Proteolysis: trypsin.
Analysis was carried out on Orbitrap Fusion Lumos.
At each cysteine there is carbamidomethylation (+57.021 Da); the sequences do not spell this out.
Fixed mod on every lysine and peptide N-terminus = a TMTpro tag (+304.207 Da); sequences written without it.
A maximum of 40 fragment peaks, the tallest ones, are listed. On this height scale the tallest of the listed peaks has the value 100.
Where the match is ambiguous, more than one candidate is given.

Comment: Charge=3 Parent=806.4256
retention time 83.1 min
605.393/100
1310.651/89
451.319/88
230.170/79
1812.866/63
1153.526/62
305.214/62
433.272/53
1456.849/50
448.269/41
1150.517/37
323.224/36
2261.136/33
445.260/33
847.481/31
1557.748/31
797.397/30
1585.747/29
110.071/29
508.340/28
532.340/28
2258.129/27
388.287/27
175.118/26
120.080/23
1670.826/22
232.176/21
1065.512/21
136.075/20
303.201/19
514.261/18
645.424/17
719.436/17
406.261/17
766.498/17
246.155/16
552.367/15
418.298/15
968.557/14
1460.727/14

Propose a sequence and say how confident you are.
TEFDREIDMGSLNPGK
Match confidence: 0.99

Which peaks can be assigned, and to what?
451.319 is y1, 508.340 is y2, 605.393 is y3, 303.201 is y3++, 719.436 is y4, 406.261 is b1, 797.397 is b4, 1310.651 is b8, 1585.747 is b11, 1812.866 is b13, 1065.512 is b6-NH3, 1557.748 is a11, 514.261 is int. DREI, 120.080 is imm. F, 305.214 is whole tag

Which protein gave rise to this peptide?
Hexokinase-2 (Hk2, O08528), residues 275 to 290.

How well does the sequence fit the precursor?
A theoretical m/z of 806.4257 puts the error at -0.2 ppm.

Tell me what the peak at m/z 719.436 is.
Ion: y4. m/z: 719.436. Corresponds to the last 4 residues (NPGK), charge 1+.

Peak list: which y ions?
y1, y2, y3 and y4.